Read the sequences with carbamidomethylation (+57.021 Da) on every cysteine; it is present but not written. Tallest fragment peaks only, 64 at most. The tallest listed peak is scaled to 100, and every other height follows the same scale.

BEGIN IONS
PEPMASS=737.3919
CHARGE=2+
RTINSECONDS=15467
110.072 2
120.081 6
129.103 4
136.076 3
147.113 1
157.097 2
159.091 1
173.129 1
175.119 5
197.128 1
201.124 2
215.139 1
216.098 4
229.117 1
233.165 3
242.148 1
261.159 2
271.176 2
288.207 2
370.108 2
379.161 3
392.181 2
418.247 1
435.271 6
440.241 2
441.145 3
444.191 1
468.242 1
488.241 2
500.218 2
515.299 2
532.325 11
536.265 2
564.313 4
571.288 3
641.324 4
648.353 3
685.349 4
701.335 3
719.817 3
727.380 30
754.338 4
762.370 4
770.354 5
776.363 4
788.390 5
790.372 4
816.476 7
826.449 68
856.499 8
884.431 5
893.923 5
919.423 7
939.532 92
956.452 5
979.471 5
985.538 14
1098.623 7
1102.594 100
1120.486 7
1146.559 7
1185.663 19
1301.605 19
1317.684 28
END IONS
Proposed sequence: GVSQYIVYEFLR
Confidence in the match: near certain, 99%
Formula: C70H104N16O19 | Monoisotopic mass: 1472.7664 Da | Mass error: +2.0 ppm | Explained intensity: 64% | Bonds covered: 9 of 11 | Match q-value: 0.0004 | Protein match: RNA methyltransferase, TrmH family domain-containing protein (BN1205_071160, B9QLY4) | Organism: Toxoplasma gondii
Fragment ions: Imm-F 120.081; a2 129.103; Imm-Y 136.076; b2 157.097; y1 175.119; SQ internal 216.098; FL-CO internal 233.165; FL internal 261.159; y2-NH3 271.176; y2 288.207; SQY internal 379.161; VYE internal 392.181; y3-NH3 418.247; y3 435.271; y4 564.313; y5 727.380; y6 826.449; y7 939.532; y8 1102.594; y10 1317.684

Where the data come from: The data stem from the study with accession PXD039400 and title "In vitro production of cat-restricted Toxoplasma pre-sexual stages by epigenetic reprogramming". Organisms in this study: Homo sapiens and Toxoplasma gondii RH. Protein cleavage by trypsin. The experiment used Q Exactive HF as its mass spectrometer.